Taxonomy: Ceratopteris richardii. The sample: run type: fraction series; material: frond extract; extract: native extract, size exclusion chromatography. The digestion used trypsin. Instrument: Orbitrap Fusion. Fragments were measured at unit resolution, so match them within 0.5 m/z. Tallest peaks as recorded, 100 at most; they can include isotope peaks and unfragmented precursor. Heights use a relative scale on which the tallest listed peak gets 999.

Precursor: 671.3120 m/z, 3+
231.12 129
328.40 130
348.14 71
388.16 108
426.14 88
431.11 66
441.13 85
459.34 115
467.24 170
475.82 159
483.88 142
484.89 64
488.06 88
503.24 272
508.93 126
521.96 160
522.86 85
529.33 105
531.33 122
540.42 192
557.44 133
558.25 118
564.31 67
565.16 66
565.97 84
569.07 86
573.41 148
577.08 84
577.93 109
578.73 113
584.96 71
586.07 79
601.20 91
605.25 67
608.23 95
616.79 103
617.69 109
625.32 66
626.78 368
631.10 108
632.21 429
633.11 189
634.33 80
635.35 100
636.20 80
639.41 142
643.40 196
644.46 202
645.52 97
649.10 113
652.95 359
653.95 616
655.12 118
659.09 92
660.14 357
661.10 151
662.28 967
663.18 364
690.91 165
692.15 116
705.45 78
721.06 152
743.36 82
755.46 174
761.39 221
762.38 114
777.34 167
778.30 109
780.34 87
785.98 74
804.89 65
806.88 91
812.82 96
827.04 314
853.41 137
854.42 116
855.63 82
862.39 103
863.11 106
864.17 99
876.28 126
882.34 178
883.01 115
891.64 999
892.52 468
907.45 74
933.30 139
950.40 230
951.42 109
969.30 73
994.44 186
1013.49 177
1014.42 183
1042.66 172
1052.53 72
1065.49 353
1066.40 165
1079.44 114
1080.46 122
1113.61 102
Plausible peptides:
1) TEEVIAHVAEGDEEDVNR - 0.99
PTMs: none; Elemental formula: C82H130N24O35; Precursor mass error: +0.6 ppm; Share of listed intensity explained: 35%; Bonds covered: 14 of 17; Source protein: Aldehyde dehydrogenase domain-containing protein (KP509_36G020700, A0A8T2QA83); Neutral mass: 2010.914 Da
Matched peaks: 388.16 is y3 +VNR | 503.24 is y4 +D | 632.21 is y5 +E | 761.39 is y6 +E | 876.28 is y7 +D | 933.30 is y8 +G | 616.79 is y11 2+ +VAE | 721.06 is y13 2+ +AH | 777.34 is y14 2+ +I | 827.04 is y15 2+ +V | 891.64 is y16 2+ +E | 231.12 is b2 +TE | 459.34 is b4 +EV | 643.40 is b6 +IA | 780.34 is b7 +H | 950.40 is b9 +VA | 475.82 is b9 2+ | 1079.44 is b10 +E | 540.42 is b10 2+ | 569.07 is b11 2+ +G | 626.78 is b12 2+ +D | 690.91 is b13 2+ +E | 755.46 is b14 2+ +E | 812.82 is b15 2+ +D | 862.39 is b16 2+ +V | 743.36 is y6-H2O | 625.32 is b6-H2O | 633.11 is y5 isotope | 951.42 is b9 isotope